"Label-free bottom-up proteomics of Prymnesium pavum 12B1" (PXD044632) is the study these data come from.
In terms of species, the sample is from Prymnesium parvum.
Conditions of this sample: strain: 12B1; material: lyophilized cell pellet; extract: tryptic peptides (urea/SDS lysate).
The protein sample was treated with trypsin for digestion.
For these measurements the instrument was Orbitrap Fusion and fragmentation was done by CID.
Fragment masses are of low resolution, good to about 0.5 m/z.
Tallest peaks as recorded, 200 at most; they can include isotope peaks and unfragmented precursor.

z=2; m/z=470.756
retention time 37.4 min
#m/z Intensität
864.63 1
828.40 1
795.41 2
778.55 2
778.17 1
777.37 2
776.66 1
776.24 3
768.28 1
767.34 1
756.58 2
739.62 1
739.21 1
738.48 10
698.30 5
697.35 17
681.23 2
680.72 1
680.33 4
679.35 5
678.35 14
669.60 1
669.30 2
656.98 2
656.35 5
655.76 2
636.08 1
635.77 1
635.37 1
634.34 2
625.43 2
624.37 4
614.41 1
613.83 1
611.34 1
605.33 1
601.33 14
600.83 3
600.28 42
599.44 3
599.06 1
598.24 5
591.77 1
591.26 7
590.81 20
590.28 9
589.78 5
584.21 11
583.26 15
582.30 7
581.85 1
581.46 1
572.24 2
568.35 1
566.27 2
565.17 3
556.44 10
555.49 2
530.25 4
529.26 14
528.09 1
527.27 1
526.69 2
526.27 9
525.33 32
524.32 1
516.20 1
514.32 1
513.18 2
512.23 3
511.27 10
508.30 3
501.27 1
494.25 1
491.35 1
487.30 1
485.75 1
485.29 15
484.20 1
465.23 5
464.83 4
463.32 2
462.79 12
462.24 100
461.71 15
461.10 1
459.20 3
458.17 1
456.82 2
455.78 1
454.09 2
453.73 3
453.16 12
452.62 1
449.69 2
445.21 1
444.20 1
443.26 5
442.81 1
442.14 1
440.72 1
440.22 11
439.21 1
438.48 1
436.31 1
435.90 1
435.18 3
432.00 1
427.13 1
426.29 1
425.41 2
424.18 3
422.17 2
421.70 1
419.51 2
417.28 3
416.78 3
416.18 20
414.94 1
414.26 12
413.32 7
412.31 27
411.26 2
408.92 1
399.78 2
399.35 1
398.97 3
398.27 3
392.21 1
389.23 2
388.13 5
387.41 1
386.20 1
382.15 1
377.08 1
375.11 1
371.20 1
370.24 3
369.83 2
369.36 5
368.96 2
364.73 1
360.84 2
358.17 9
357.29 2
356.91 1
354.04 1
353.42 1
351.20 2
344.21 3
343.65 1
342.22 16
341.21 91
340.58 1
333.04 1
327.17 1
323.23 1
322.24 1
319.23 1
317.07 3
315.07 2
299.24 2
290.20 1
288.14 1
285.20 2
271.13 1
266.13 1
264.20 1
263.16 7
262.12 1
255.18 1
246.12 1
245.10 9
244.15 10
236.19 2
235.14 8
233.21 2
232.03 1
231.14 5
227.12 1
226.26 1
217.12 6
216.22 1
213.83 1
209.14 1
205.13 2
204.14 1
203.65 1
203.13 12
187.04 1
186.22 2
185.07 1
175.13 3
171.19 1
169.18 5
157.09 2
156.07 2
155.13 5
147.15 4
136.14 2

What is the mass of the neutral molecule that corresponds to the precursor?
It is 939.497 Da, since (m/z − 1.00728) × 2 gives that value.

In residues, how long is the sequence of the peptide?
The peptide is 9 residues long.

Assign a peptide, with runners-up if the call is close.
* SDNVLAPPK (prob. 99%)

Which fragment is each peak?
462.24 [parent-18(2+)]; 341.21 [y3]; 600.28 [b6]; 525.33 [y5]; 412.31 [y4]; 416.18 [b4]; 697.35 [b7]; 583.26 [b6-17]; 529.26 [b5]; 203.13 [b2]; 738.48 [y7]; 244.15 [y2]; 511.27 [b5-18]; 526.27 [y5 isotope]; 413.32 [y4 isotope]; 582.30 [b6-18]; 698.30 [b7 isotope]; 624.37 [y6]; 147.15 [y1]; 530.25 [b5 isotope]; 317.07 [b3]; 398.27 [b4-18]; 175.13 [a2]; 508.30 [y5-17]; 625.43 [y6 isotope]

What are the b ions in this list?
b2, b3, b4, b5, b6 and b7.

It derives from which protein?
Cytochrome c domain-containing protein (AB1Y20_002227, A0AB34J8C5), residues 46 to 54.

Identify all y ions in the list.
y1, y2, y3, y4, y5, y6 and y7.